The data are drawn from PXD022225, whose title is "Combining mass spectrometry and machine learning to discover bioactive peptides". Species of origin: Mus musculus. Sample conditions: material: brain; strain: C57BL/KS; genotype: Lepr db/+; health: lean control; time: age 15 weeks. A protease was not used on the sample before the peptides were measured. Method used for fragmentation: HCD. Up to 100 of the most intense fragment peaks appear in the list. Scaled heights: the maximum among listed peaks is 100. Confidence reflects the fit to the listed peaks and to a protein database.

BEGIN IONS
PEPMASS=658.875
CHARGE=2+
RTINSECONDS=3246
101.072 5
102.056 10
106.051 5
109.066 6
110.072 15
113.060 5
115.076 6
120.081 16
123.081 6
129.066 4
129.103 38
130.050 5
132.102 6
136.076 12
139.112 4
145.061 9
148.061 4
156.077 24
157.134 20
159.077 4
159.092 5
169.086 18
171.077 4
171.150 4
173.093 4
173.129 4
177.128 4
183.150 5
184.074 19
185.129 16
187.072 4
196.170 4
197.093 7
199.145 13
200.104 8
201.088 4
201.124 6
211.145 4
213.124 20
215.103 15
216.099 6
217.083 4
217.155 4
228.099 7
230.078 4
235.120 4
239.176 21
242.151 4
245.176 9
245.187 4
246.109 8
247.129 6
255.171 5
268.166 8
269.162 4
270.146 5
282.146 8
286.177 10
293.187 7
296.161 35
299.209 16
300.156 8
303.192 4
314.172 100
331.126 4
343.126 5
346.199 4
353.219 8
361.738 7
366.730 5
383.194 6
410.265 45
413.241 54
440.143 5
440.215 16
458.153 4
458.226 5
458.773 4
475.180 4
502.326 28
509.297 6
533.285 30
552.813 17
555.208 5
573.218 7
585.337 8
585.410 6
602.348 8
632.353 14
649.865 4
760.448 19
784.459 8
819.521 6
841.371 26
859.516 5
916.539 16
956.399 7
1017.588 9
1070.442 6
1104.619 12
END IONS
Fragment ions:
mz,ion
533.285,y4
632.353,y5
760.448,y6
859.516,y7
916.539,y8
458.773,y8^2
1017.588,y9
509.297,y9^2
1104.619,y10
552.813,y10^2
602.348,y11^2
213.124,b2
300.156,b3
458.226,b5
784.459,b8
282.146,b3-18
383.194,b4-18
440.215,b5-18
185.129,a2
649.865,prec-18^2
228.099,internal-STG-18
246.109,internal-STG
120.081,imm F
Matches:
1) (+42.01)-AVSTGVKVPRNF, 0.99
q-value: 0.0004
From protein: Ubiquitin-conjugating enzyme E2 variant 2 (Ube2v2, Q9D2M8)
Taxon: Mus musculus